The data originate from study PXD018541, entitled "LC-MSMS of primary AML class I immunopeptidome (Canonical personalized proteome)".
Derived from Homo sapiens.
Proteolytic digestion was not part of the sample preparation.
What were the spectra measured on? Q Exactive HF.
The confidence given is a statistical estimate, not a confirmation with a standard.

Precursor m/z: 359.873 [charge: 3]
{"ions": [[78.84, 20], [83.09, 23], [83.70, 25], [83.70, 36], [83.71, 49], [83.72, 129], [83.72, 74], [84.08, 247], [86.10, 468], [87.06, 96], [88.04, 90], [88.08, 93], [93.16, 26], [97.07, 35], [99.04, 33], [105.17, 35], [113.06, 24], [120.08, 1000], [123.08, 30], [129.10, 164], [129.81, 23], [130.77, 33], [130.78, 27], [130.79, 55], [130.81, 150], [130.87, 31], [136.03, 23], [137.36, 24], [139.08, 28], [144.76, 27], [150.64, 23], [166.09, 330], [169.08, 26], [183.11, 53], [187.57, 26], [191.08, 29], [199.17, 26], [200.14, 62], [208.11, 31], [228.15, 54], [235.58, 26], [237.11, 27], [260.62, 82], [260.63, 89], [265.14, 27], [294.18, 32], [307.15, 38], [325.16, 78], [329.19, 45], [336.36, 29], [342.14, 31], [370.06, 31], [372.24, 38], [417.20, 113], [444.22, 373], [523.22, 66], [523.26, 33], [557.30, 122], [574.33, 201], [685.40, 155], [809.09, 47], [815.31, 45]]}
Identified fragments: 166.09 is y1 +F, 228.15 is b2 +RA, 329.19 is b3 +T, 444.22 is b4 +D, 557.30 is b5 +L, 685.40 is b6 +K, 84.08 is K-NH3 immonium, 86.10 is L/I immonium, 87.06 is N immonium, 88.04 is D immonium, 120.08 is F immonium
Putative peptide: RATDLKNLF 99%
Molecular formula: C48H80N14O14 | Monoisotopic mass: 1076.5978 Da | Share of listed intensity explained: 54% | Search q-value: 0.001 | Observed mass: 1076.597 Da